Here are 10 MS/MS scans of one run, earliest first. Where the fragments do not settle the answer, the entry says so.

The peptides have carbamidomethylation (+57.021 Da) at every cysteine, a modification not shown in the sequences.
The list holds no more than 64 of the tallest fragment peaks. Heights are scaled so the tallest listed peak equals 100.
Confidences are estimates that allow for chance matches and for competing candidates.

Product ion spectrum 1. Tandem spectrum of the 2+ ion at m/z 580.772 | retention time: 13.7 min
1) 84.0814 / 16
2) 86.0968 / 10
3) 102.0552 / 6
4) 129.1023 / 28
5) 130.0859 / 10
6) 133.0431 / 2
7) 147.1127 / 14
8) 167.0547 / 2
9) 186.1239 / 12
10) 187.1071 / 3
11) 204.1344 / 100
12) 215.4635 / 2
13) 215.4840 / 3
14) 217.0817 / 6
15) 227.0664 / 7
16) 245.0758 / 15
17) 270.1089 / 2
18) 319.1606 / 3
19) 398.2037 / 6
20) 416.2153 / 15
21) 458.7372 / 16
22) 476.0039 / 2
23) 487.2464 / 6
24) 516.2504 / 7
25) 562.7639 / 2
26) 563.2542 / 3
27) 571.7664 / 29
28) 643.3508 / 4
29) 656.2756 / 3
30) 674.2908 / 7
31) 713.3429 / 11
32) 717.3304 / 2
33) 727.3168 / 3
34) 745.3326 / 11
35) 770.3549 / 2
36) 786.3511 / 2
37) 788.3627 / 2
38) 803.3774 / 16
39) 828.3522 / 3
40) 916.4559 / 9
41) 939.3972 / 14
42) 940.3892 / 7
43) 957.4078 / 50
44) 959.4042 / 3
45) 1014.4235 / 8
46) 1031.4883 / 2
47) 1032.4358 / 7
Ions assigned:
147.1127  y1 +K
204.1344  y2 +G
319.1606  y3 +D
416.2153  y4 +P
487.2464  y5 +A
643.3508  y6 +R
803.3774  y7 +C
916.4559  y8 +L
458.7372  y8++
1031.4883  y9 +D
516.2504  y9++
245.0758  b2 +ED
674.2908  b5 +LCR
745.3326  b6 +A
957.4078  b8 +PD
1014.4235  b9 +G
129.1023  y1-H2O
130.0859  y1-NH3
186.1239  y2-H2O
187.1071  y2-NH3
398.2037  y4-H2O
786.3511  y7-NH3
227.0664  b2-H2O
656.2756  b5-H2O
727.3168  b6-H2O
939.3972  b8-H2O
940.3892  b8-NH3
102.0552  a1
217.0817  a2
717.3304  a6
571.7664  parent-H2O++
270.1089  internal-PDG
84.0814  imm K-NH3
86.0968  imm L/I
133.0431  imm C(cam)
Match: EDLCRAPDGK
Confidence: 99%
Mods: only the fixed ones
Calculated monoisotopic mass: 1159.5292 Da
Bond coverage: 9 of 9
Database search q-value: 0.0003
Protein match: Complement C1q subcomponent subunit A (C1QA, P02745)
Residues whose order the peaks leave open: none

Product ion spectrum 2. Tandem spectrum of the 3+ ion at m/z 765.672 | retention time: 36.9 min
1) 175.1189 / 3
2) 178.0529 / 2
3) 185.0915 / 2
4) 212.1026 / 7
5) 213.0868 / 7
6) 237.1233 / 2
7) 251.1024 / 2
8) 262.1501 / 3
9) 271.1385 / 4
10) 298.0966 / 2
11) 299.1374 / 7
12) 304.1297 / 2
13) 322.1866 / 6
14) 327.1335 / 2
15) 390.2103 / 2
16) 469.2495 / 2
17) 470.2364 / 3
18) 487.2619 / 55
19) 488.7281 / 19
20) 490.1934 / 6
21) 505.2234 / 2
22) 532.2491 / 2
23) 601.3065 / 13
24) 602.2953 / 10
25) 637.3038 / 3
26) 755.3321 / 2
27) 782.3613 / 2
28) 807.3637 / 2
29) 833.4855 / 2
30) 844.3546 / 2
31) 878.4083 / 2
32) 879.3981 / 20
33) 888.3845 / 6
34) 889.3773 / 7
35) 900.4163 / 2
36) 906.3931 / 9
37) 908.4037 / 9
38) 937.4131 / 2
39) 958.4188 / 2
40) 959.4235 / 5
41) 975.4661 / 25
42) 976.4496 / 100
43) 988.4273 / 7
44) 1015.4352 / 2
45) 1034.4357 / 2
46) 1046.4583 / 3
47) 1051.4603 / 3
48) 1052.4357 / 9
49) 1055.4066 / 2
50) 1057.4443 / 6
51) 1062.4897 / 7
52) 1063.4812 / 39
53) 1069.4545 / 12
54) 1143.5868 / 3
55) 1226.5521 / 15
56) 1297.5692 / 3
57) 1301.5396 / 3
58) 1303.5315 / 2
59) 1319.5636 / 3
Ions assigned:
175.1189  y1 +R
262.1501  y2 +S
390.2103  y3 +Q
487.2619  y4 +P
602.2953  y5 +N(deam)
879.3981  y7 +NY
976.4496  y8 +P
488.7281  y8++
1063.4812  y9 +S
532.2491  y9++
1226.5521  y10 +Y
906.3931  b8
1069.4545  b9 +Y
1319.5636  b11 +YS
469.2495  y4-H2O
470.2364  y4-NH3
959.4235  y8-NH3
1046.4583  y9-NH3
888.3845  b8-H2O
889.3773  b8-NH3
1051.4603  b9-H2O
1052.4357  b9-NH3
1301.5396  b11-H2O
185.0915  internal-SP
212.1026  internal-PN
213.0868  internal-N(deam)P
251.1024  internal-YS
299.1374  internal-SPN
327.1335  internal-YY
490.1934  internal-PNYN(deam)
Match: FN(deam)KNNEGTYYSPNYN(deam)PQSR
Confidence: 20%
Lower-ranked matches: FNKN(deam)NEGTYYSPNYN(deam)PQSR 15%; FN(deam)KNNEGTYYSPN(deam)YNPQSR 15%; FNKNN(deam)EGTYYSPNYN(deam)PQSR 15%

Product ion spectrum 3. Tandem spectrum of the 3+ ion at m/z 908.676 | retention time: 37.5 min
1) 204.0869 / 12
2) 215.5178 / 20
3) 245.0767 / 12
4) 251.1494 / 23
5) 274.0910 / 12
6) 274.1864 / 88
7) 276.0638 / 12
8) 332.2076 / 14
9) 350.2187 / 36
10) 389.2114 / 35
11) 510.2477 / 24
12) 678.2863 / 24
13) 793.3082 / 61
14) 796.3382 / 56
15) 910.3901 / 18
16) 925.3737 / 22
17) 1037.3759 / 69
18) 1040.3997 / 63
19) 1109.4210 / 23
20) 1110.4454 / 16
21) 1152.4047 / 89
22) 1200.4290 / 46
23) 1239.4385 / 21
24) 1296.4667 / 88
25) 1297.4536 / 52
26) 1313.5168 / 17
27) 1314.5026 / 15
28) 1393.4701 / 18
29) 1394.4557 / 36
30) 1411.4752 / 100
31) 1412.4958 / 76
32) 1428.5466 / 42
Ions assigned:
274.1864  y2 +VR
389.2114  y3 +D
678.2863  y5 +CE
793.3082  y6 +D
1037.3759  y8 +ED
1152.4047  y9 +D
1239.4385  y10 +S
1296.4667  y11 +G
1411.4752  y12 +D
251.1494  b2 +HL
350.2187  b3 +V
510.2477  b4 +C
796.3382  b7 +NGD
925.3737  b8 +Q(deam)
1040.3997  b9 +D
1200.4290  b10 +C
1313.5168  b11 +L
1428.5466  b12 +D
1393.4701  y12-H2O
1394.4557  y12-NH3
332.2076  b3-H2O
245.0767  internal-DQ(deam)
276.0638  internal-DC
Match: HLVCNGDQ(deam)DCLDGSDEDDCEDVR
Confidence: 95%
Lower-ranked matches: HLVCN(deam)GDQDCLDGSDEDDCEDVR 5%
Mods: deamidation on Q8
Calculated monoisotopic mass: 2723.0018 Da
Bond coverage: 16 of 22
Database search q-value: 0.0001
Protein match: Complement component C8 alpha chain (C8A, P07357)
Residues whose order the peaks leave open: H1-L2, N5-D7, E16-D17, C19-E20, V22-R23

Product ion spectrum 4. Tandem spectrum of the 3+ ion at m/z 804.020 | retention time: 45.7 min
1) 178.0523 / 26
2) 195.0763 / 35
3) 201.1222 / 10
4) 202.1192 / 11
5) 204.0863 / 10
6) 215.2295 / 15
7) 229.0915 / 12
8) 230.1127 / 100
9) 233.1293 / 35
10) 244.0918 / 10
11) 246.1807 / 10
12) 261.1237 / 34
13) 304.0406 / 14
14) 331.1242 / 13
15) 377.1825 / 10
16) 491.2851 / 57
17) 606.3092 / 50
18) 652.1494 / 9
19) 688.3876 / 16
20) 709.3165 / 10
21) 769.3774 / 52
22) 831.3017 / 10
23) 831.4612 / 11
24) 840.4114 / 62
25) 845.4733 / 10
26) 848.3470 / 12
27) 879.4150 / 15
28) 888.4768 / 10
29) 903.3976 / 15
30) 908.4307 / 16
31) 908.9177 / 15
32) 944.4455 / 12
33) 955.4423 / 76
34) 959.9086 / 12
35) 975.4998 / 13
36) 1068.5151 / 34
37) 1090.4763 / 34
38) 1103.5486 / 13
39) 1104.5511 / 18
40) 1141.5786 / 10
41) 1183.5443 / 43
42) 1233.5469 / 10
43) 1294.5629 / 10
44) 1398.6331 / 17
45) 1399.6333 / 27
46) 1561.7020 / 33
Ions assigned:
491.2851  y4
606.3092  y5 +N(deam)
769.3774  y6 +Y
840.4114  y7 +A
955.4423  y8 +D
1068.5151  y9 +L
1183.5443  y10 +D
1398.6331  y12 +SQ
1561.7020  y13 +Y
959.9086  y16++ +NNE
1090.4763  y18++ +FN
230.1127  b2 +TQ
377.1825  b3 +F
848.3470  b7
1294.5629  y11-NH3
202.1192  a2
229.0915  internal-NN
244.0918  internal-NE
331.1242  internal-SQD
1399.6333  y12 isotope
Match: TQFNNNEYSQDLDAYN(deam)TKDK picked at isotope +1
Confidence: 90%
Mods: deamidation on N16
Calculated monoisotopic mass: 2408.0404 Da
Bond coverage: 12 of 19
Protein match: Apolipoprotein B-100 (APOB, P04114)
Residues whose order the peaks leave open: T1-Q2, N5-E7, S9-Q10, T17-K20

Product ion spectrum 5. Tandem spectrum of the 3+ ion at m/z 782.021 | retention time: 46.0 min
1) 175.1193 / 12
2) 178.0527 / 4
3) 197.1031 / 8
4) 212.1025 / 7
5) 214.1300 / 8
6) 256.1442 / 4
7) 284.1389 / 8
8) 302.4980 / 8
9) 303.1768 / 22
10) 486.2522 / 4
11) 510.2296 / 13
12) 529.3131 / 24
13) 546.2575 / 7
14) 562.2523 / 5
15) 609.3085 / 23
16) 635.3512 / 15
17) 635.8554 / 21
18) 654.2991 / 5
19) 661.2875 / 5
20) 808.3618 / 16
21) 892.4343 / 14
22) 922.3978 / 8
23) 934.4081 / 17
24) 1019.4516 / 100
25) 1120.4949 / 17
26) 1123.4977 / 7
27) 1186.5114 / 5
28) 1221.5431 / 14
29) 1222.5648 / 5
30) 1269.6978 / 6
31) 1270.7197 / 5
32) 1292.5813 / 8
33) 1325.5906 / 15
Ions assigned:
175.1193  y1 +R
303.1768  y2 +Q
546.2575  y4 +QD
661.2875  y5 +D
808.3618  y6 +F
922.3978  y7 +N
1019.4516  y8 +P
510.2296  y8++
1120.4949  y9 +T
1221.5431  y10 +T
1292.5813  y11 +A
214.1300  b2 +GR
609.3085  b6
892.4343  b8 +PW
1123.4977  b10 +CA
562.2523  b10++
1325.5906  b12 +TT
197.1031  b2-NH3
654.2991  b12-H2O++
212.1025  internal-PN
256.1442  internal-PW-CO
284.1389  internal-PW
Match: GRP(ox)GPQPWCATTPNFDQDQR
Confidence: 65%

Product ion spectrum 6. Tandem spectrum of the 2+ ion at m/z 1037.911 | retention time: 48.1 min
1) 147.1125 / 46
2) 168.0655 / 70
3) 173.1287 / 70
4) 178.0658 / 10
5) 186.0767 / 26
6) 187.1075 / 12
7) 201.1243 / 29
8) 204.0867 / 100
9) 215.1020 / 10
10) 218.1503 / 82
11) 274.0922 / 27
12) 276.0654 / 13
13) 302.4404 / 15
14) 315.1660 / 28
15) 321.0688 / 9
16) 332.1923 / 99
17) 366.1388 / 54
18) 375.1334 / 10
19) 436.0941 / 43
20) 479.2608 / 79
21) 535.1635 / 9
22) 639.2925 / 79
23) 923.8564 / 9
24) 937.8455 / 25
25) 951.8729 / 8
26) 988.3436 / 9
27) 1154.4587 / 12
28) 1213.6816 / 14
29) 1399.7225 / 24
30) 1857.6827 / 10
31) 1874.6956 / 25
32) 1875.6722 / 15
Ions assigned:
147.1125  y1 +K
218.1503  y2 +A
332.1923  y3 +N
479.2608  y4 +F
639.2925  y5 +C
1154.4587  y10
1874.6956  y16
937.8455  y16++
201.1243  b2 +SL
1857.6827  b16
315.1660  y3-NH3
173.1287  a2
187.1075  internal-DV-CO
215.1020  internal-DV
276.0654  internal-CD
321.0688  internal-CC
375.1334  internal-CDV
436.0941  internal-CCD
535.1635  internal-CCDV
Match: SLGECCDVED(-h2o)STTCFNAK
Confidence: 10%
Lower-ranked matches: SLGECCD(-h2o)VEDSTTCFNAK 5%; SLGECCDVEDS(-h2o)TTCFNAK 5%; SLGECCDVE(-h2o)DSTTCFNAK 5%

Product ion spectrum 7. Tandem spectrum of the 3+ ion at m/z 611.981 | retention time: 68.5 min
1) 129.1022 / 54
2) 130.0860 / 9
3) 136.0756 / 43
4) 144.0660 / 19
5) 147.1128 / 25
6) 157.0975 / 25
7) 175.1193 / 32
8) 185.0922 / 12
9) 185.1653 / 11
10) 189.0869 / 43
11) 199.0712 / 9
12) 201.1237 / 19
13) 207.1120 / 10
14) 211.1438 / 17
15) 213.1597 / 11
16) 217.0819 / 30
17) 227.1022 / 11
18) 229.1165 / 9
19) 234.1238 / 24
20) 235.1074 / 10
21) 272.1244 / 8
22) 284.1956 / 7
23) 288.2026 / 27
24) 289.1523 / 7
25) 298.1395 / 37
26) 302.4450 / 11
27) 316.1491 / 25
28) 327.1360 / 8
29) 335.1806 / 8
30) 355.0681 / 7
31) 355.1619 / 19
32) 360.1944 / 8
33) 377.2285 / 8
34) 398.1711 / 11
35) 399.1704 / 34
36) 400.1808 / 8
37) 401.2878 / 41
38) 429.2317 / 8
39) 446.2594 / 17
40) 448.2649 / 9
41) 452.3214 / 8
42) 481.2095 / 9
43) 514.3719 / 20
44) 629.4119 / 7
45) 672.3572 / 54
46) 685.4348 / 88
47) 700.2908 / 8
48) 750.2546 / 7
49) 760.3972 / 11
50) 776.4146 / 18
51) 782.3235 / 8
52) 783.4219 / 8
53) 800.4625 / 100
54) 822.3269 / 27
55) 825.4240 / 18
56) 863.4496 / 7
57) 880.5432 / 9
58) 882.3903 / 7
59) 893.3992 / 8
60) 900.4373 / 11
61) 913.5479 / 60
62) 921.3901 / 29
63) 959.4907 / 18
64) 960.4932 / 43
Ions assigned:
175.1193  y1 +R
288.2026  y2 +I
401.2878  y3 +I
514.3719  y4 +L
685.4348  y6 +GN
800.4625  y7 +D
913.5479  y8 +L
825.4240  y14++
185.0922  b2 +SP
822.3269  b7
921.3901  b8 +V
157.0975  a2
893.3992  a8
400.1808  internal-LDGN
429.2317  internal-TVLD
Match: SPEQQETVLDGNLIIR with a sodium ion in place of a proton (+21.982 Da) (unlocalised)
Confidence: 90%
Protein match: Inter-alpha-trypsin inhibitor heavy chain H4 (ITIH4, Q14624)

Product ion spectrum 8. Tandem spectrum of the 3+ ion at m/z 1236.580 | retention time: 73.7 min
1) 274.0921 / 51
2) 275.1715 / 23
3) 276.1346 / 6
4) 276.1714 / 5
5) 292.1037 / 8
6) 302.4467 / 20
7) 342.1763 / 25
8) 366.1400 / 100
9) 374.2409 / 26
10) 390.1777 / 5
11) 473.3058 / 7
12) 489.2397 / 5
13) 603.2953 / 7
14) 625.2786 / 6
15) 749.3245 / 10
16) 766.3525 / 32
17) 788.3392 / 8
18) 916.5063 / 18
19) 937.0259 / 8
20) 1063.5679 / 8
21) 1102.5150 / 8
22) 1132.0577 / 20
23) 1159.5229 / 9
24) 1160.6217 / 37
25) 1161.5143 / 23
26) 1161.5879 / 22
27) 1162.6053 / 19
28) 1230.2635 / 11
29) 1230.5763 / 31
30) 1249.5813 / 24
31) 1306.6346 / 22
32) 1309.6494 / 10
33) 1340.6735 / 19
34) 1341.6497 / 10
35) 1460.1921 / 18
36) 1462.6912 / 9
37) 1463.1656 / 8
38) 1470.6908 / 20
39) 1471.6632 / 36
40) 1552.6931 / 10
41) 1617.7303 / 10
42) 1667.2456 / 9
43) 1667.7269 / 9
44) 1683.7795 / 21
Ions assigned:
275.1715  y3 +AGK
374.2409  y4 +V
473.3058  y5 +V
916.5063  y10
1063.5679  y11 +F
1340.6735  y13 +NY
1471.6632  y27++
1683.7795  y30++ +FNY
342.1763  b3 +NVQ
489.2397  b4 +F
603.2953  b5 +N
766.3525  b6 +Y
1667.7269  b29++
1462.6912  y27-H2O++
1463.1656  y27-NH3++
749.3245  b6-NH3
1230.5763  parent-H2O+++
390.1777  internal-QFN
Match: NVQFNYPHTSVTDVTQNNFHNYFGGSEIVVAGK with an aluminium ion in place of three protons (+23.958 Da); the site is not settled
Confidence: 40%

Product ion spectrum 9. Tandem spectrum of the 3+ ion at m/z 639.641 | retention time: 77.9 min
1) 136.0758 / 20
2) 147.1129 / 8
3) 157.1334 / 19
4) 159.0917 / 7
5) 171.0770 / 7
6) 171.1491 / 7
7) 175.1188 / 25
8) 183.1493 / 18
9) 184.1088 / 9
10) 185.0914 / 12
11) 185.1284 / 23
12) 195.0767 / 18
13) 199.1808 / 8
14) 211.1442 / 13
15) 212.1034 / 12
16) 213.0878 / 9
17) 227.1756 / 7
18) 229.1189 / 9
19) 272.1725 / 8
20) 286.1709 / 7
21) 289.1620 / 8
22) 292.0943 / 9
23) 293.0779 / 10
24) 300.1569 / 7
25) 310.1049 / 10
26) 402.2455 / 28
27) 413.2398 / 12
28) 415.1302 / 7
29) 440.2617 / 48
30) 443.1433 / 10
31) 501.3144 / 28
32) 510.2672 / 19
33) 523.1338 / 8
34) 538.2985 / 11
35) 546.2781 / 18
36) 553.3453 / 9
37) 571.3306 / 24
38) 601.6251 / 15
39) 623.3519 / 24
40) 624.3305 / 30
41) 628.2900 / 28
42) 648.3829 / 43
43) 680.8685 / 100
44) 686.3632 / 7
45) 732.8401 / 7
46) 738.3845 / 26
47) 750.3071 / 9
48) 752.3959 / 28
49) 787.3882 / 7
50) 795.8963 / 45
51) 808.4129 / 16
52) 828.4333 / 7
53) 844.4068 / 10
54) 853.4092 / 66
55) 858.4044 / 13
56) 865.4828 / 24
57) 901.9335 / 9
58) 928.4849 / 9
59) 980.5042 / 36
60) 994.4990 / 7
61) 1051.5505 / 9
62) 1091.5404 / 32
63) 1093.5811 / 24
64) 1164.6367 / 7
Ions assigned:
175.1188  y1 +R
289.1620  y2 +N
402.2455  y3 +L
501.3144  y4 +V
648.3829  y5 +F
808.4129  y6 +C
994.4990  y7 +W
1091.5404  y8 +P
546.2781  y8++
624.3305  y9++ +R
680.8685  y10++ +I
738.3845  y11++ +D
795.8963  y12++ +N(deam)
853.4092  y13++ +D
901.9335  y14++ +P
601.6251  y14+++
212.1034  b2 +NP
787.3882  y12-NH3++
844.4068  y13-H2O++
195.0767  b2-NH3
310.1049  b3-NH3
184.1088  a2
185.0914  internal-PD-CO
213.0878  internal-PD
229.1189  internal-DI
443.1433  internal-PDN(deam)D
159.0917  imm W
Match: NPDN(deam)DIRPWCFVLNR
Confidence: 99%
Mods: deamidation on N4
Calculated monoisotopic mass: 1915.8999 Da
Bond coverage: 14 of 14
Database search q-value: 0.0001
Protein match: Coagulation factor XII (F12, P00748)
Residues whose order the peaks leave open: none

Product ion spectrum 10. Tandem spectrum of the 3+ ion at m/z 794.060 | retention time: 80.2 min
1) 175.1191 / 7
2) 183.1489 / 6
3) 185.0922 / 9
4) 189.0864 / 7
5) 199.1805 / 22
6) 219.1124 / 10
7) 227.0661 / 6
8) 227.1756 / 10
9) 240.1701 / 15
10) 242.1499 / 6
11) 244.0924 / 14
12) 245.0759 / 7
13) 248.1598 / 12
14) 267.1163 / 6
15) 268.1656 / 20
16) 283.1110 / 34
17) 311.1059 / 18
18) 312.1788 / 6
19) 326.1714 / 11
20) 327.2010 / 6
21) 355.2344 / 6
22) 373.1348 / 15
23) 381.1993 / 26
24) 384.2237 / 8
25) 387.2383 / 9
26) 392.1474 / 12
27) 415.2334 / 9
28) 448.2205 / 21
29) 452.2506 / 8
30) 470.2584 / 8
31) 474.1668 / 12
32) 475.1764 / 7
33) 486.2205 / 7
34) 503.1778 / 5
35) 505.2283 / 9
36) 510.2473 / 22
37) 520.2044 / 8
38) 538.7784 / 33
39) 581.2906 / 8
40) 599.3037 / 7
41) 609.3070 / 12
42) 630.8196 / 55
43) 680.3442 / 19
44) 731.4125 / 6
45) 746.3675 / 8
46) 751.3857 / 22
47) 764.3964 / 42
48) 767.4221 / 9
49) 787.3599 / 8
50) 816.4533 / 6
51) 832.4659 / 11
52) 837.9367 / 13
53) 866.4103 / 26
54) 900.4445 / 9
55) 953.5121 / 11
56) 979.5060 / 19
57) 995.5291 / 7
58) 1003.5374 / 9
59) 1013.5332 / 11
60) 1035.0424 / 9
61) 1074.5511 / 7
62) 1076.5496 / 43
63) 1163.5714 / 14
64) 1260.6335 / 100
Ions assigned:
175.1191  y1 +R
312.1788  y2 +H
227.1756  b2 +LL
355.2344  b3 +Q
470.2584  b4 +D
599.3037  b5 +E
746.3675  b6 +F
900.4445  b8 +PG
1013.5332  b9 +I
452.2506  b4-H2O
581.2906  b5-H2O
995.5291  b9-H2O
199.1805  a2
Match: LLQDEFPGIPSP(ox)LDAAVECHR
Confidence: 15%
Lower-ranked matches: LLQDEFPGIP(ox)SPLDAAVECHR 10%; LLQDEFPGIPSPLDAAVECH(ox)R 5%; LLQDEFP(ox)GIPSPLDAAVECHR 5%

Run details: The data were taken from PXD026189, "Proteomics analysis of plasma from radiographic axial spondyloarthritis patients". Species sampled: Homo sapiens. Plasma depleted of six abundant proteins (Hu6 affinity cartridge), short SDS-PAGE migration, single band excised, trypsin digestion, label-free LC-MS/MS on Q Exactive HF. Sample conditions: material: depleted plasma; treatment: adalimumab; clinical group: axial spondyloarthritis, responder. The digest was prepared with trypsin. Instrument of acquisition: Q Exactive HF.